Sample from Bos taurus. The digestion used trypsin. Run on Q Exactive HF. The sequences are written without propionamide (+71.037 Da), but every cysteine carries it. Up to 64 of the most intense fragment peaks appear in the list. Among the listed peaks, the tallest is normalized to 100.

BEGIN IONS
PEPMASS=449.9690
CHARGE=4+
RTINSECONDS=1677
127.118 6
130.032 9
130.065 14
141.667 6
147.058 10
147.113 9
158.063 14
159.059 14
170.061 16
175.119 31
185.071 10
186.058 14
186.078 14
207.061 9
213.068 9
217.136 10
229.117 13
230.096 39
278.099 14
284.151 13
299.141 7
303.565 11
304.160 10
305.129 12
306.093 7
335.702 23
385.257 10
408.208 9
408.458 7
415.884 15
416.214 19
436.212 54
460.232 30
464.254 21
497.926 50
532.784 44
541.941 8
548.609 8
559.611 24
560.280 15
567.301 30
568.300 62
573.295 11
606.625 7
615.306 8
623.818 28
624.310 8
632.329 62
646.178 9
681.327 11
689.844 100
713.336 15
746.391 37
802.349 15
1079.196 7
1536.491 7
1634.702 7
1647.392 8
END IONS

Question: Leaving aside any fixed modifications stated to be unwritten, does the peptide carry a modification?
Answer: No modification to report.

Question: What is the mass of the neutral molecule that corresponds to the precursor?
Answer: M = (m/z − 1.00728) × 4 = 1795.847 Da.

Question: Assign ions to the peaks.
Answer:
a1: 147.058
y1: 175.119
int(ID): 229.117
a2: 278.099
b2: 306.093
y5++: 335.702
y3: 385.257
y11+++: 460.232
y7++: 464.254
y12+++: 497.926
y8++: 532.784
y9++: 568.300
y10-NH3++: 623.818
y10++: 632.329
y11-NH3++: 681.327
y11++: 689.844
y12++: 746.391

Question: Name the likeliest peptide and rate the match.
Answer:
#1 CMIDQAHQEERPIR 0.99

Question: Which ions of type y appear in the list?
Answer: y1, y3, y5, y7, y8, y9, y10, y11 and y12.

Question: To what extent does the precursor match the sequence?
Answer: Expected m/z 449.9687; deviation +0.6 ppm.

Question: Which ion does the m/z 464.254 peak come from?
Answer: m/z 464.254 is identified as y7++, representing the last 7 residues (QEERPIR), charge 2+.